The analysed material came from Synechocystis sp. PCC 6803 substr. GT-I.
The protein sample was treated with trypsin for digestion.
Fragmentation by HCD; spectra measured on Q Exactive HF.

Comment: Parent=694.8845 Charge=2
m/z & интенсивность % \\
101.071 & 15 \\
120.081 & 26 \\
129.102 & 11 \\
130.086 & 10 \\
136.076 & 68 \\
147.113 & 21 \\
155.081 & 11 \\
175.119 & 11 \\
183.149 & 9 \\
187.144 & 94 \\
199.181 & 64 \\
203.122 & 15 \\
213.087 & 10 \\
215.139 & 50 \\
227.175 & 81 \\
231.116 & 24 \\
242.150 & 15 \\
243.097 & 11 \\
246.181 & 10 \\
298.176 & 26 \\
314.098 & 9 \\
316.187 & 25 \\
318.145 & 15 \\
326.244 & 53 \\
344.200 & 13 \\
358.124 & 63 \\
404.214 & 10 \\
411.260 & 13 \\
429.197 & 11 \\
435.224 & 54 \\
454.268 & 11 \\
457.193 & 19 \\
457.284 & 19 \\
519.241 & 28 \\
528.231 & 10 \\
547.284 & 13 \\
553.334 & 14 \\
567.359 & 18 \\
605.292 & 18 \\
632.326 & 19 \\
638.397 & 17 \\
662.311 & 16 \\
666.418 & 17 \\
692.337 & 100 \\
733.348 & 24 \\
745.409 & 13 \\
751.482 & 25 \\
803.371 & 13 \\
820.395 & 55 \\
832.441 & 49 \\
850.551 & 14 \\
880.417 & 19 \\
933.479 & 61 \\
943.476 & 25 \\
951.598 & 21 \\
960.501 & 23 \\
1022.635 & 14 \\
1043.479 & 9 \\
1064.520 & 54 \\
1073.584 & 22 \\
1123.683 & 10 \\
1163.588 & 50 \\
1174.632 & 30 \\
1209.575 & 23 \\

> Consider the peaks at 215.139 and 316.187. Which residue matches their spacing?
Between the peaks lies a gap of 101.048, matching threonine (T), for which the residue mass is 101.048.

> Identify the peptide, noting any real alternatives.
TLTLQSLIDQEK [near certain, 99%]

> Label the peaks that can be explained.
187.14 = a2 | 215.14 = b2 | 832.44 = y7 | 1174.63 = y10 | 519.24 = y4 | 298.18 = b3-18 | 943.48 = y8-17 | 316.19 = b3 | 960.50 = y8 | 1073.58 = y9 | 147.11 = y1 | 632.33 = y5 | 101.07 = imm(Q) | 745.41 = y6 | 411.26 = b4-18 | 129.10 = y1-18 | 404.21 = y3 | 130.09 = y1-17
Probable co-eluting peptide: LIVMIQPSFGER (2+, m/z 695.38): 175.12 = y1 | 227.18 = b2 | 326.24 = b3 | 457.28 = b4 | 692.34 = y6 | 820.40 = y7 | 933.48 = y8 | 1064.52 = y9 | 1163.59 = y10